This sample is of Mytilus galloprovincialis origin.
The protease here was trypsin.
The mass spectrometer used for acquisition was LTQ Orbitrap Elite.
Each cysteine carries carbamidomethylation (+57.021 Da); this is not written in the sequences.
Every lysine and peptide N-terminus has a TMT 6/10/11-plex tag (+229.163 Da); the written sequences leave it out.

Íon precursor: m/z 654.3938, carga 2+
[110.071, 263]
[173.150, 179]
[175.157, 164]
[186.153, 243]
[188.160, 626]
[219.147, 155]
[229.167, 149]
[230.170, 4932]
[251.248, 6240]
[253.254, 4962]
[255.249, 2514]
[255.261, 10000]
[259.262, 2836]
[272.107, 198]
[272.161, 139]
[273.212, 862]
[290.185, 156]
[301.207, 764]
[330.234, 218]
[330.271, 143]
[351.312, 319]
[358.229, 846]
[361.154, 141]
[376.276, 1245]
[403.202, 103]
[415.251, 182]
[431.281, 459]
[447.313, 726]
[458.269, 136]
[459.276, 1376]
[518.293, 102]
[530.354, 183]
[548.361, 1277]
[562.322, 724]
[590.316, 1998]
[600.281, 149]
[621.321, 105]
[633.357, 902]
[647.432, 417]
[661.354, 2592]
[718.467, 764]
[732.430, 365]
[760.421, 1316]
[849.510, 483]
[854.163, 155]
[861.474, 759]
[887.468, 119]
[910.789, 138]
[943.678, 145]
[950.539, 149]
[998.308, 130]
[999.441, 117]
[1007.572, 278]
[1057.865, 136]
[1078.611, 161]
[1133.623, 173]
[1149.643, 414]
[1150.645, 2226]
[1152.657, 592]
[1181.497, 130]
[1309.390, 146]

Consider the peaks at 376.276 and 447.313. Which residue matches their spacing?
Here the gap is 71.037, a match for alanine (A) with its residue mass of 71.037.

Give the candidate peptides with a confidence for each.
  AGTMAVTAK	almost certain

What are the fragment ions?
230.170 → tag ion
272.161 → internal AVT
273.212 → a1
301.207 → b1
330.234 → a2
358.229 → b2
361.154 → internal GTMA
376.276 → y1
403.202 → internal TMAV
431.281 → a3
447.313 → y2
459.276 → b3
530.354 → y3-H2O
548.361 → y3
562.322 → a4
590.316 → b4
633.357 → a5
647.432 → y4
661.354 → b5
718.467 → y5
732.430 → a6
760.421 → b6
849.510 → y6
861.474 → b7
1007.572 → y8